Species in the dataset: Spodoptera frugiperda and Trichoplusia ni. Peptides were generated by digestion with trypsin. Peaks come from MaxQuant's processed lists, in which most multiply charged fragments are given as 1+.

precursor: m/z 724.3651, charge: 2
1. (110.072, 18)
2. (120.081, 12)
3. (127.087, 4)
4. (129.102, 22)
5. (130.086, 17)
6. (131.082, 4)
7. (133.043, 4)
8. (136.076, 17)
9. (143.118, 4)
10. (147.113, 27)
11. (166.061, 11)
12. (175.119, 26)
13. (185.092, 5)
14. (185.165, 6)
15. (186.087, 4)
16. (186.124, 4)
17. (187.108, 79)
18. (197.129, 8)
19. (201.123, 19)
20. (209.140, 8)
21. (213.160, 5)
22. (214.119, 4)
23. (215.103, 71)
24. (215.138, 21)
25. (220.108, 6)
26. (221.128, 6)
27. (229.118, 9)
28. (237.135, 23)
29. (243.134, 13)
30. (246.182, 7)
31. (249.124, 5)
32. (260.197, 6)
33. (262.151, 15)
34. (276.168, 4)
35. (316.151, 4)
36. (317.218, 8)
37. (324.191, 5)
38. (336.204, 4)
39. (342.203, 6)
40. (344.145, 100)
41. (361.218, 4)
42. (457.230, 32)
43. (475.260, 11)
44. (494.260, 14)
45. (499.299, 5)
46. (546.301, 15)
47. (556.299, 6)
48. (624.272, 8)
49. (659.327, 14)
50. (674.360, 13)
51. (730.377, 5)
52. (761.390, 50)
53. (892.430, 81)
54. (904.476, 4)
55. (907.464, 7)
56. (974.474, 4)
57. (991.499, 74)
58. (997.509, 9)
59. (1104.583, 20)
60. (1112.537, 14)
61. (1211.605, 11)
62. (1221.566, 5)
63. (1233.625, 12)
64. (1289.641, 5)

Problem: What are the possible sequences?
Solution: DVEIVMSQANVSR
Reliability: 0.99

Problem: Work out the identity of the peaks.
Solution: y1 at 175.119, internal IV-CO at 185.165, internal AN at 186.087, internal NV-CO at 186.124, a2 at 187.108, internal VE-CO at 201.123, internal IV at 213.160, internal NV at 214.119, b2 at 215.103, internal EI-CO at 215.138, internal VE at 229.118, internal EI at 243.134, y2 at 262.151, a3 at 316.151, internal VEI-H2O at 324.191, internal VEI at 342.203, b3 at 344.145, y3 at 361.218, b4 at 457.230, y4 at 475.260, y5 at 546.301, b5 at 556.299, y6 at 674.360, y7 at 761.390, y8 at 892.430, y9-NH3 at 974.474, y9 at 991.499, y10 at 1104.583, y11 at 1233.625

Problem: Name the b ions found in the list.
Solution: b2, b3, b4 and b5.

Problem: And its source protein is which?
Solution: Nascent polypeptide-associated complex subunit alpha (LOC118280025, A0A2H1W3F3, Spodoptera frugiperda), residues 176 to 188 (shared; other genes: 1).

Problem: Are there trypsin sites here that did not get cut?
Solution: No missed sites.

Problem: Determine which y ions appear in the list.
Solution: y1, y2, y3, y4, y5, y6, y7, y8, y9, y10 and y11.